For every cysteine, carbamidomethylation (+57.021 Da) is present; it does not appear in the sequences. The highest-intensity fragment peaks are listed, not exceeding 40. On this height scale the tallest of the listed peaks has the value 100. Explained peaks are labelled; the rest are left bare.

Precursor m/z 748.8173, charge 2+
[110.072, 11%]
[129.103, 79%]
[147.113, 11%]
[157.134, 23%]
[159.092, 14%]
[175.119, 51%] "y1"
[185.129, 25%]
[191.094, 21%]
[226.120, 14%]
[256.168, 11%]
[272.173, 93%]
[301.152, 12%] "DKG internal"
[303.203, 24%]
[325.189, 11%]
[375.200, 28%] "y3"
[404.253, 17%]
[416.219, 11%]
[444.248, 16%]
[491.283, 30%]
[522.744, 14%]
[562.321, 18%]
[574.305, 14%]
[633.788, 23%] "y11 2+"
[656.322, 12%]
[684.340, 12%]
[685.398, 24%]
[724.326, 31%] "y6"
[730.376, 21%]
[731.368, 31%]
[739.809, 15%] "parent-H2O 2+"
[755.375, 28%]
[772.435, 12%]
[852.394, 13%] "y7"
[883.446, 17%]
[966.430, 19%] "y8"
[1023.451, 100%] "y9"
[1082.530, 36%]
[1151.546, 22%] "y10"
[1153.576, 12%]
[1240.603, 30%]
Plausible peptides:
1. DDDKGNQSFDAER: 0.99
Theoretical neutral mass: 1495.6175 Da | Error: +1.7 ppm | Bonds covered: 8 of 12 | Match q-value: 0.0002 | Species: Streptomyces rimosus | Observed mass: 1495.620 Da | Order not fixed by the main ion series: S8-D10, A11-E12

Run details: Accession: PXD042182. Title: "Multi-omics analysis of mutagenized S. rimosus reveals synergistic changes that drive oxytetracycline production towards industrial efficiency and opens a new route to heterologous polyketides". Taxonomy: Streptomyces rimosus subsp. rimosus. Protease: trypsin. Run on Q Exactive HF. Fragment peaks have been charge-reduced to 1+ wherever their charge could be determined.